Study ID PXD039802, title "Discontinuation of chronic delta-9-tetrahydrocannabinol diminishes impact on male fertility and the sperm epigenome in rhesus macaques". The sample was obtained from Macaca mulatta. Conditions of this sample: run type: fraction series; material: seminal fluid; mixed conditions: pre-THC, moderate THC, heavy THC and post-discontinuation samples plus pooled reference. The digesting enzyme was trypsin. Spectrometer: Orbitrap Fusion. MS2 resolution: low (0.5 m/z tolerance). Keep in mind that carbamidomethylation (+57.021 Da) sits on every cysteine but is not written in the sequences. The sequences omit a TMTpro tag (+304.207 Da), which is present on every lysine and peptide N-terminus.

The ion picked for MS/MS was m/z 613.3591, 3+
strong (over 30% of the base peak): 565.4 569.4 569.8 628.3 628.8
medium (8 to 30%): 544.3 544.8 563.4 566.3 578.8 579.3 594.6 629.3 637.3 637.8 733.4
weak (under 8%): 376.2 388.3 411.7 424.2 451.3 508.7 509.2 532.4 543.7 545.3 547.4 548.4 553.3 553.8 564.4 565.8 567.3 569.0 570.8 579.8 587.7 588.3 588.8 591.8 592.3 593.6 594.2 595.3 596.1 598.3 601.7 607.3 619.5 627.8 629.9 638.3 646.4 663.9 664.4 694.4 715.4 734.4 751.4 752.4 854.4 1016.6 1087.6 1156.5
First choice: LDLSPWASVKN (99%)
Modifications: only the fixed ones
Formula: C72[13C]14H138N16[15N]4O23
Precursor error: -2.2 ppm
Intensity explained: 34%
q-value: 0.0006
Observed mass: 1837.055 Da
Residues the ladder does not order: L1-S4, P5-W6, K10-N11
Peak annotations: 565.4 [y2], 664.4 [y3], 751.4 [y4], 553.3 [y7++], 733.4 [b4], 1016.6 [b6], 508.7 [b6++], 637.3 [b9++], 547.4 [y2-H2O], 548.4 [y2-NH3], 715.4 [b4-H2O], 578.8 [b8-H2O++], 544.3 [b7++ or y7-H2O++], 628.3 [b9-H2O++ or b3-H2O], 734.4 [b4 isotope], 752.4 [y4 isotope]